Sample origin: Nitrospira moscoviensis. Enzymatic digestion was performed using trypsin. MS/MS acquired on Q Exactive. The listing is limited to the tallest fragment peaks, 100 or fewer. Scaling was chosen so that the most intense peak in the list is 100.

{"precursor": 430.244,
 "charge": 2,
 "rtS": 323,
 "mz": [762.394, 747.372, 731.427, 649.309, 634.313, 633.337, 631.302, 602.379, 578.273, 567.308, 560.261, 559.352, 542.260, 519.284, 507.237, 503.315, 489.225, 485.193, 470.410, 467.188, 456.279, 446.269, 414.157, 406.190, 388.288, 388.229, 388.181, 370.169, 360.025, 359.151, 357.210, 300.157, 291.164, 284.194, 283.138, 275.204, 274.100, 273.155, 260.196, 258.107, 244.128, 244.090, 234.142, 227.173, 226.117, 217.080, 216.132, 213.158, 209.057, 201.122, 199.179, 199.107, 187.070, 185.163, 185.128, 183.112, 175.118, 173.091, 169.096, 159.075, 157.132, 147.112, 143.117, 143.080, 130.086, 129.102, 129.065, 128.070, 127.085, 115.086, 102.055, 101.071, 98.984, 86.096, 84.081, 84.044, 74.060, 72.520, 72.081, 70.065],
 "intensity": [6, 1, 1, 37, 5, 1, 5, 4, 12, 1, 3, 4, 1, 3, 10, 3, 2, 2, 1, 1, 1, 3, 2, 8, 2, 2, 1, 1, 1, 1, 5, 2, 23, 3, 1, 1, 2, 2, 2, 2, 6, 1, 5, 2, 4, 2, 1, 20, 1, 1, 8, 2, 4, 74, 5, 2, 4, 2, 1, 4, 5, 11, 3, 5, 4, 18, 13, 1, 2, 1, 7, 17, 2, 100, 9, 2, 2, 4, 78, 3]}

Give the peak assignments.
y1+ +K: 147.112
y2+ +L: 260.196
y3+ +K: 388.288
y4+ +D: 503.315
y5+ +V: 602.379
y6+ +E: 731.427
b2+ +GA: 129.065
b3+ +E: 258.107
y1-H2O+: 129.102
y1-NH3+: 130.086
y6-H2O++: 357.210
a2+: 101.071
internal DK-CO: 216.132
internal DK: 244.128
imm(V): 72.081
imm(E-H2O): 84.044
imm(K-NH3): 84.081
imm(L/I): 86.096
imm(E): 102.055

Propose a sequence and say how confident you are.
GAEVDKLK (confidence 99%)
Another precursor seems to contribute: VLAATDGSK [z=2] - b2+ 213.158, y2+ 234.142, b3+ 284.194, y3+ 291.164, y4+ 406.190, b5+ 456.279, y5+ 507.237, y6+ 578.273, y7+ 649.309, y8+ 762.394